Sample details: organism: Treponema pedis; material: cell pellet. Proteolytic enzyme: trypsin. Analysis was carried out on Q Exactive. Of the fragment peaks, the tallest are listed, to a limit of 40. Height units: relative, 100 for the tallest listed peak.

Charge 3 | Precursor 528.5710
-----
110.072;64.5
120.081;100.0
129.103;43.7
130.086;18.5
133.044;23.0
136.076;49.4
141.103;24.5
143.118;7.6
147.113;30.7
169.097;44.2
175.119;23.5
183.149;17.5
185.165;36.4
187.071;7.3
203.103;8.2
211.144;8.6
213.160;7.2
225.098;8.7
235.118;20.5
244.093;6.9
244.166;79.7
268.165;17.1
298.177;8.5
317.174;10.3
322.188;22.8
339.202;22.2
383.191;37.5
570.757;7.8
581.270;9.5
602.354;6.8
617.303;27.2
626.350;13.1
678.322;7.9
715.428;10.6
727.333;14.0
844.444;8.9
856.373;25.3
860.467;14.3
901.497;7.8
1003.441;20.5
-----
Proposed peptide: C[Carbamidomethyl]PVSHFEFEEFR - 99%
PTMs: carbamidomethylation on C1; Chemical formula: C72H98N18O21S; Explained intensity: 33%; Cleavages seen: 6 of 11; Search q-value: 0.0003; From protein: CRISPR-associated endonuclease Cas9 (csn1, S6A330); Residues: 275-286; Order taken from the database: C1-S4, F8-E10
Labelled peaks: imm. H = 110.07, imm. F = 120.08, a1 = 133.04, y1 = 175.12, y2 = 322.19, y8(2+) = 570.76, y5 = 727.33, y6 = 856.37, y7 = 1003.44